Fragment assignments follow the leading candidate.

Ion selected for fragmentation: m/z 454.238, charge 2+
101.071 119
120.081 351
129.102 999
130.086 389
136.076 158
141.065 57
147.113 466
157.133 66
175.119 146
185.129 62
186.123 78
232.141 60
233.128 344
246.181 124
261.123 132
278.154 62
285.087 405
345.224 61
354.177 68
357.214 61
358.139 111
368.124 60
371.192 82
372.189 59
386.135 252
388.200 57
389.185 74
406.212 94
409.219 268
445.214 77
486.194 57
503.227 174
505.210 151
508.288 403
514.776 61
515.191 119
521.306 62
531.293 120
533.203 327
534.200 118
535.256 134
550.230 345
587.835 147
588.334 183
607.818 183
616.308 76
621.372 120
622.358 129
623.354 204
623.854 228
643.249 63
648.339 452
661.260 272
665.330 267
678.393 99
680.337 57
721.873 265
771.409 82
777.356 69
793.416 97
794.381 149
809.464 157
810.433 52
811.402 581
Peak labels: y1 = 175.119, y3 = 409.219, y4 = 508.288, y5 = 621.372, y6 = 678.393, y7 = 793.416, immonium F = 120.081
Candidates, best first:
1. GGN(deam)GLVSFR | 0.90
Modified residues: deamidation on N3; Chemical formula: C39H62N12O13; Share of listed intensity explained: 13%; Bond coverage: 6 of 8; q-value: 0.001; Protein: GTPase Obg (obg, B2UQ30); Residues whose order the peaks leave open: S7-F8

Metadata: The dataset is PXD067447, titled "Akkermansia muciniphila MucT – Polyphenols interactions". Species: Akkermansia muciniphila ATCC BAA-835. The sample: strain: MucT (ATCC BAA-835); material: cells; medium: basal medium; treatment: vehicle control; time: 12 h. The peptides result from digestion with trypsin. Fragmentation: HCD; instrument: Orbitrap Exploris 480.